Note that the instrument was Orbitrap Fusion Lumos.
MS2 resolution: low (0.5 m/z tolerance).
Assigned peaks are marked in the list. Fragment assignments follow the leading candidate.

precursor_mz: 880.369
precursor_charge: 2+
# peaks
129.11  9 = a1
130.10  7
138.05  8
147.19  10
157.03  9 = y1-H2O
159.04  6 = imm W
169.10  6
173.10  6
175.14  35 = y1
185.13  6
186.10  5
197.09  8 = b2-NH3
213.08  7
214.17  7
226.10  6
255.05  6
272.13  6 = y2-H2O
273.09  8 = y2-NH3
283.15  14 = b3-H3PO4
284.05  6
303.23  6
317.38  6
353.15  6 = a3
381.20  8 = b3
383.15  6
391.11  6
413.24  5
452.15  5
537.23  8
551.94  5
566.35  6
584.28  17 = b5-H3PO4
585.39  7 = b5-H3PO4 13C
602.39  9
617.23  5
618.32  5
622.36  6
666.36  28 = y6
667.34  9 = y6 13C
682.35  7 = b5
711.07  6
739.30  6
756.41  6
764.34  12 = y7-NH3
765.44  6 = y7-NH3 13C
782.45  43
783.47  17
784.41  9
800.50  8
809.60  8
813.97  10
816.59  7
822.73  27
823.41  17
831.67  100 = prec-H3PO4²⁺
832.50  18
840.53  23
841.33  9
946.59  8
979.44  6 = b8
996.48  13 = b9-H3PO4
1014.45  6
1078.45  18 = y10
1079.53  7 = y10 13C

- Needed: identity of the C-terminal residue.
  Arginine, written R.

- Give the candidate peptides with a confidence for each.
  * RGS[Phospho]WDSLPDTSSTDR - 95%

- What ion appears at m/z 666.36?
  m/z 666.36 corresponds to y6, i.e. the last 6 residues (TSSTDR), charge 1+.

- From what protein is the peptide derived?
  Leucine rich adaptor protein 1 (Lurap1, Q9D6I9), residues 124 to 138.

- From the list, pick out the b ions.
  b3, b5 and b8.

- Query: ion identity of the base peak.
  You are looking at prec-H3PO4²⁺ at m/z 831.67, which corresponds to the whole peptide after loss of phosphoric acid.